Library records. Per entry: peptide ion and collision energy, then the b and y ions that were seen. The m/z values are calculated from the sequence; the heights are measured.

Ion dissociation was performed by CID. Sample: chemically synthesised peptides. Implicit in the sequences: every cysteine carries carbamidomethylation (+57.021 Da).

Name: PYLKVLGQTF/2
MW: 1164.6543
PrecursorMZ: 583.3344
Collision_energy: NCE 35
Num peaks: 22
166.086 2 y1
261.123 30 b2
267.134 35 y2
374.207 19 b3
386.242 1 b7^2
395.193 4 y3
450.271 5 b8^2
452.214 13 y4
453.276 3 y8^2
500.795 42 b9^2
502.302 13 b4
534.808 1 y9^2
565.298 32 y5
601.371 16 b5
664.366 9 y6
714.455 100 b6
771.476 10 b7
792.461 25 y7
899.535 44 b8
905.545 53 y8
1000.583 9 b9
1068.609 9 y9

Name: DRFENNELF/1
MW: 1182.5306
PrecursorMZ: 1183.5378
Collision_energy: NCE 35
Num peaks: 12
408.213 1 y3
419.204 1 b3
522.256 1 y4
548.246 8 b4
636.299 1 y5
662.289 3 b5
765.341 1 y6
776.332 4 b6
905.375 24 b7
912.410 1 y7
1018.459 13 b8
1068.511 100 y8

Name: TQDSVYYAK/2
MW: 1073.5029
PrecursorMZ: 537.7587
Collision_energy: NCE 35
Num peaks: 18
218.150 3 y2
230.114 22 b2
322.176 1 y5^2
345.140 7 b3
365.692 1 y6^2
381.213 6 y3
423.206 1 y7^2
432.173 2 b4
487.235 6 y8^2
531.241 1 b5
544.277 7 y4
643.345 5 y5
694.304 2 b6
730.377 17 y6
845.404 100 y7
857.368 1 b7
928.405 1 b8
973.463 1 y8

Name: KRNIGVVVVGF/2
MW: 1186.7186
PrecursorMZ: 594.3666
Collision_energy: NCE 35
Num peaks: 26
166.086 1 y1
223.108 10 y2
285.180 1 b5^2
285.203 1 b2
322.176 14 y3
334.714 4 b6^2
384.248 31 b7^2
399.246 4 b3
421.245 5 y4
433.782 100 b8^2
483.316 71 b9^2
511.827 44 b10^2
512.330 44 b4
520.313 17 y5
530.319 1 y10^2
569.352 4 b5
619.381 1 y6
668.420 31 b6
676.403 1 y7
767.489 49 b7
789.487 1 y8
866.557 62 b8
903.530 1 y9
965.625 7 b9
1022.647 4 b10
1059.631 3 y10

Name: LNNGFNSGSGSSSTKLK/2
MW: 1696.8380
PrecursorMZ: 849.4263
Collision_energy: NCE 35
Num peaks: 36
260.197 10 y2
342.177 4 b3
388.292 12 y3
399.199 10 b4
404.232 1 y8^2
476.259 1 y10^2
489.340 12 y4
546.267 10 b5
576.372 15 y5
650.331 43 y13^2
660.310 11 b6
663.404 31 y6
678.841 28 y14^2
719.831 2 b15^2
735.863 76 y15^2
747.342 9 b7
750.436 24 y7
776.374 21 b16^2
792.884 28 y16^2
804.363 11 b8
807.457 53 y8
891.396 4 b9
894.489 25 y9
948.417 2 b10
951.511 76 y10
1035.449 3 b11
1038.543 88 y11
1122.481 2 b12
1152.585 100 y12
1209.513 4 b13
1299.654 30 y13
1310.561 4 b14
1356.675 29 y14
1438.656 10 b15
1470.718 13 y15
1551.740 12 b16

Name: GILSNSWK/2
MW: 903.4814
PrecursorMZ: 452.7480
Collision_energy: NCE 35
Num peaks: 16
147.113 1 y1
171.113 20 b2
284.197 15 b3
311.153 1 y5^2
333.192 2 y2
367.695 41 y6^2
371.229 4 b4
420.224 3 y3
424.237 2 y7^2
485.272 1 b5
534.267 8 y4
572.304 1 b6
621.299 49 y5
734.383 100 y6
758.383 2 b7
847.467 1 y7

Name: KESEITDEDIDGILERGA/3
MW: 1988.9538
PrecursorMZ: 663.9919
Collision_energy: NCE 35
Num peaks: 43
258.145 4 b2
273.156 2 y5^2
294.155 1 b5^2
303.178 12 y3
345.177 1 b3
358.208 4 y7^2
402.193 2 b7^2
415.722 6 y8^2
432.220 58 y4
466.714 3 b8^2
472.264 3 y9^2
474.219 2 b4
524.227 8 b9^2
545.304 100 y5
580.770 25 b10^2
587.304 15 b5
594.299 3 y11^2
638.283 25 b11^2
658.388 5 y6
688.351 6 b6
702.336 4 y13^2
715.410 30 y7
723.336 99 b13^2
779.878 85 b14^2
803.378 4 b7
823.399 2 y15^2
830.437 29 y8
844.399 34 b15^2
866.915 3 y16^2
922.450 92 b16^2
931.437 11 y17^2
932.421 6 b8
943.521 2 y9
950.960 29 b17^2
1047.448 12 b9
1058.548 1 y10
1160.532 4 b10
1187.590 1 y11
1275.559 2 b11
1302.617 1 y12
1332.580 4 b12
1445.664 2 b13
1516.749 1 y14

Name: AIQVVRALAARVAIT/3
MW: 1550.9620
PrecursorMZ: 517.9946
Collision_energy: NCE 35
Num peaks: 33
185.128 2 b2
233.150 13 y2
304.187 1 y3
313.187 2 b3
334.216 2 b6^2
351.219 1 y7^2
369.735 3 b7^2
403.255 1 y4
407.761 1 y8^2
412.255 9 b4
426.277 7 b8^2
443.279 1 y9^2
461.795 7 b9^2
497.314 1 b10^2
511.324 1 b5
521.330 1 y10^2
559.356 1 y5
570.864 4 y11^2
575.364 5 b11^2
620.398 11 y12^2
624.899 9 b12^2
630.393 5 y6
660.417 94 b13^2
667.425 1 b6
684.428 30 y13^2
701.430 10 y7
716.959 100 b14^2
738.462 4 b7
740.970 1 y14^2
814.515 1 y8
851.546 1 b8
885.552 1 y9
922.583 1 b9

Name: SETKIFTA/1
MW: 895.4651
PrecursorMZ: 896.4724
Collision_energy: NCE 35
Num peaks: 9
318.130 5 b3
446.225 20 b4
451.255 1 y4
559.309 100 b5
579.350 6 y5
680.398 29 y6
706.377 100 b6
807.425 77 b7
809.440 1 y7

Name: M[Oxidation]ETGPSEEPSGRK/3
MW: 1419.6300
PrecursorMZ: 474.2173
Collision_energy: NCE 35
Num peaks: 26
147.113 1 y1
224.137 1 y4^2
272.664 18 y5^2
277.085 20 b2
303.214 1 y2
337.185 21 y6^2
360.235 3 y3
378.133 7 b3
401.706 5 y7^2
445.222 11 y8^2
447.267 20 y4
493.749 15 y9^2
522.259 46 y10^2
532.207 2 b5
544.320 24 y5
572.783 100 y11^2
619.239 2 b6
637.305 14 y12^2
637.770 14 b12^2
673.363 2 y6
748.282 8 b7
802.405 1 y7
877.324 4 b8
889.437 1 y8
986.490 1 y9
1043.512 1 y10

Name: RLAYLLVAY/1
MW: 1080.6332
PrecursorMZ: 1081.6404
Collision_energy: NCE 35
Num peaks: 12
341.230 3 b3
352.187 1 y3
465.271 2 y4
504.293 13 b4
578.355 1 y5
617.377 22 b5
730.461 39 b6
741.418 1 y6
812.455 98 y7
829.529 57 b7
900.567 100 b8
925.539 1 y8

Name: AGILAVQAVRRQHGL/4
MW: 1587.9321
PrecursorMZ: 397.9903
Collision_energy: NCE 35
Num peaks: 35
129.066 3 b2
132.102 1 y1
163.595 1 y3^2
189.123 1 y2
204.119 1 y5^3
242.150 6 b3
256.153 1 y6^3
305.675 1 y5^2
312.854 2 y8^3
326.182 1 y3
355.234 9 b4
355.541 9 y9^3
379.240 1 b11^3
383.725 3 y6^2
388.563 12 y10^3
412.242 30 y11^3
421.926 1 b12^3
426.271 5 b5
433.259 2 y7^2
449.937 100 y12^3
454.241 1 y4
467.613 1 b13^3
468.778 11 y8^2
487.632 60 y13^3
490.306 1 b10^2
506.639 71 y14^3
525.340 2 b6
532.807 19 y9^2
582.341 10 y10^2
610.342 1 y5
617.860 25 y11^2
653.398 1 b7
674.402 14 y12^2
729.426 1 b14^2
823.504 1 b9

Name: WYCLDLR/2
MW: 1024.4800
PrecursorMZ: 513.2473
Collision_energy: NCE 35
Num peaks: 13
175.119 7 y1
288.203 80 y2
338.676 1 y5^2
350.150 28 b2
403.230 7 y3
420.208 1 y6^2
510.181 2 b3
516.314 1 y4
623.265 3 b4
676.345 100 y5
738.292 41 b5
839.408 12 y6
851.376 1 b6

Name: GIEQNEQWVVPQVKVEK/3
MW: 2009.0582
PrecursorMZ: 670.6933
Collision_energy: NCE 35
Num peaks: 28
252.163 1 y4^2
276.155 1 y2
300.155 5 b3
301.697 1 y5^2
365.727 1 y6^2
375.224 1 y3
414.253 62 y7^2
428.214 4 b4
463.787 31 y8^2
503.319 5 y4
513.321 11 y9^2
542.257 6 b5
602.387 28 y5
606.361 24 y10^2
730.446 1 y6
734.912 39 y12^2
791.933 100 y13^2
799.358 2 b7
827.499 22 y7
867.962 5 b15^2
926.567 6 y8
932.484 3 b16^2
985.437 2 b8
1025.635 1 y9
1084.506 6 b9
1183.574 7 b10
1211.715 1 y10
1468.816 1 y12